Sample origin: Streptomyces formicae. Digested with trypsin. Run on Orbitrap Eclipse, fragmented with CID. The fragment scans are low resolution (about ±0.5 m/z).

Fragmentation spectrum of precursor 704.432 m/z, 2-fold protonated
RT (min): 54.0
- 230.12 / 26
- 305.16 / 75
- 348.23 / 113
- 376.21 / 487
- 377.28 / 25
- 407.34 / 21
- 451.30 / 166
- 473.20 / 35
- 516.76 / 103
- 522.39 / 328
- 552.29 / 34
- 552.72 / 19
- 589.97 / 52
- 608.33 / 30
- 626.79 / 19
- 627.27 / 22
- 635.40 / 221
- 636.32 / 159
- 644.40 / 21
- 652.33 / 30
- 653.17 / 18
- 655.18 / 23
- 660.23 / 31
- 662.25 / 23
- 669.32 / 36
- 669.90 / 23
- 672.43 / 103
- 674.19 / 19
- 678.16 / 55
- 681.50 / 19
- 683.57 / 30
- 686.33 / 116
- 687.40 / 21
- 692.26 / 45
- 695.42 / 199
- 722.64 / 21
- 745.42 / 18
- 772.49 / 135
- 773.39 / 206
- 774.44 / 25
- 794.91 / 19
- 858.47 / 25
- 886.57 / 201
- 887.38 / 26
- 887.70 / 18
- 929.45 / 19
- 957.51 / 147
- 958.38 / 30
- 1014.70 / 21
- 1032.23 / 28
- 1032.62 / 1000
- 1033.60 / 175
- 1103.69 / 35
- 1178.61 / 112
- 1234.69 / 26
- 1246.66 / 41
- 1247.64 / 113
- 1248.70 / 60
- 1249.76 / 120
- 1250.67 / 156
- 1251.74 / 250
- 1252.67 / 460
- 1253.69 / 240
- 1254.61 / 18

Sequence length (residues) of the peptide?
7 residues in total.

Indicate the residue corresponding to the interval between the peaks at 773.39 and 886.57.
The two peaks differ by 113.18; this matches leucine or isoleucine (L/I), residue mass 113.08.

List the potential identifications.
[+304.2071]-APYHLAK[+304.2071], probability 99%

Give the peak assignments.
a1: 348.23
b1: 376.21
b1 iso1: 377.28
y1: 451.30
b2: 473.20
y6^2: 516.76
y2: 522.39
a3: 608.33
y3: 635.40
b3: 636.32
precursor-18^2: 695.42
y4: 772.49
b4: 773.39
b4 iso1: 774.44
a5: 858.47
b5: 886.57
b5 iso1: 887.38
b6: 957.51
b6 iso1: 958.38
y6: 1032.62
y6 iso1: 1033.60